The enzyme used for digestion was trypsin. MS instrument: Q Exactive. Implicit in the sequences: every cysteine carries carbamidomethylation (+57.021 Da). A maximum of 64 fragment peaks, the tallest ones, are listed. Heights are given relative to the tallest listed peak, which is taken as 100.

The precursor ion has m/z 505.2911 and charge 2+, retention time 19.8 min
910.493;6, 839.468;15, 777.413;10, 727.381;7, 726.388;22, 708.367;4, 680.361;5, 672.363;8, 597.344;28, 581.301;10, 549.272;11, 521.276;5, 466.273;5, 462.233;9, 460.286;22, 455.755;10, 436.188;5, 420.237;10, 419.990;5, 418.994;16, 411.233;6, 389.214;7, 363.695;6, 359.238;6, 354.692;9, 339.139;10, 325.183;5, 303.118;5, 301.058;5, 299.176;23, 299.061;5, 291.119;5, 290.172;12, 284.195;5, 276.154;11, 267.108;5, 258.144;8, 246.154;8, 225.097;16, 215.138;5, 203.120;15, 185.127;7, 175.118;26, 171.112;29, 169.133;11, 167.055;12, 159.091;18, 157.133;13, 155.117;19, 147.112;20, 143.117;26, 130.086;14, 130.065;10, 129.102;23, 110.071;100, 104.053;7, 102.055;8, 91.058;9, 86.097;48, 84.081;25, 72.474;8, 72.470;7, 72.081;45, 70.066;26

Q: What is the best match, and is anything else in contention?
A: VALEHTIAR
Confidence in the match: high

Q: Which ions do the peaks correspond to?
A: 72.081 is imm V, 86.097 is imm L/I, 102.055 is imm E, 110.071 is imm H, 143.117 is a2+, 157.133 is int AL-CO, 171.112 is b2+, 175.118 is y1+, 185.127 is int AL, 215.138 is int TI, 246.154 is y2+, 267.108 is int EH, 284.195 is b3+, 290.172 is y5-H2O++, 299.176 is y5++, 354.692 is y6-H2O++, 359.238 is y3+, 363.695 is y6++, 411.233 is y7-H2O++, 420.237 is y7++, 455.755 is y8++, 460.286 is y4+, 597.344 is y5+, 708.367 is y6-H2O+, 726.388 is y6+, 839.468 is y7+, 910.493 is y8+
Likely co-fragmented peptide: HSNPLWEK [z=2] - 147.112 is y1+, 225.097 is b2+, 276.154 is y2+, 339.139 is b3+, 436.188 is b4+, 462.233 is y3+, 549.272 is b5+, 672.363 is y5+